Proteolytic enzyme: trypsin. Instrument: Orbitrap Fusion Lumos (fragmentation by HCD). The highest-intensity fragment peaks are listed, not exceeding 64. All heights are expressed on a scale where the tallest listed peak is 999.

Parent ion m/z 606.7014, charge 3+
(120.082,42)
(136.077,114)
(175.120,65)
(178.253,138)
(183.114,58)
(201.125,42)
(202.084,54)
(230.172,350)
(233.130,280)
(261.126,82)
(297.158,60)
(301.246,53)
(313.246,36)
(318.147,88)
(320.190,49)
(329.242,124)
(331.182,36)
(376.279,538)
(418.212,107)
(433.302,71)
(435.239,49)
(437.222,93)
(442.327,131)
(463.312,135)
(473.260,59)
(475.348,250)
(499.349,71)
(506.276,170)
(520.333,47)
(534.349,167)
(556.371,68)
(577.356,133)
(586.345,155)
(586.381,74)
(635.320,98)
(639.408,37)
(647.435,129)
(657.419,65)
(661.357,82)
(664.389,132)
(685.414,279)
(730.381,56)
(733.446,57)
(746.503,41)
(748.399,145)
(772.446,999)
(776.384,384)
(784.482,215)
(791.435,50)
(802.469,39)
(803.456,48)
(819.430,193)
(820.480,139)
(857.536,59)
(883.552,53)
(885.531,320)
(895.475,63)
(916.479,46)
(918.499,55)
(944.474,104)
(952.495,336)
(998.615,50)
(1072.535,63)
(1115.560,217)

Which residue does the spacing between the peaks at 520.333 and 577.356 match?
Subtraction gives 57.023, which matches the residue mass of glycine (G) (57.021).

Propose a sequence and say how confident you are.
(tmt)-DQLVVVTGLSGSGK(tmt)
Confidence: secure, 99%

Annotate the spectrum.
202.08 = internal GSG | 230.17 = whole tag | 376.28 = y1 | 433.30 = y2 | 473.26 = b2 | 520.33 = y3 | 577.36 = y4 | 586.35 = b3 | 657.42 = a4 | 664.39 = y5 | 685.41 = b4 | 784.48 = b5 | 883.55 = b6

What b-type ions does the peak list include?
b2, b3, b4, b5 and b6.

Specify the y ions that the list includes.
y1, y2, y3, y4 and y5.

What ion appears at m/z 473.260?
m/z 473.260 is labelled b2, which refers to the first 2 residues (DQ), charge 1+.

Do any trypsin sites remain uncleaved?
The peptide contains none.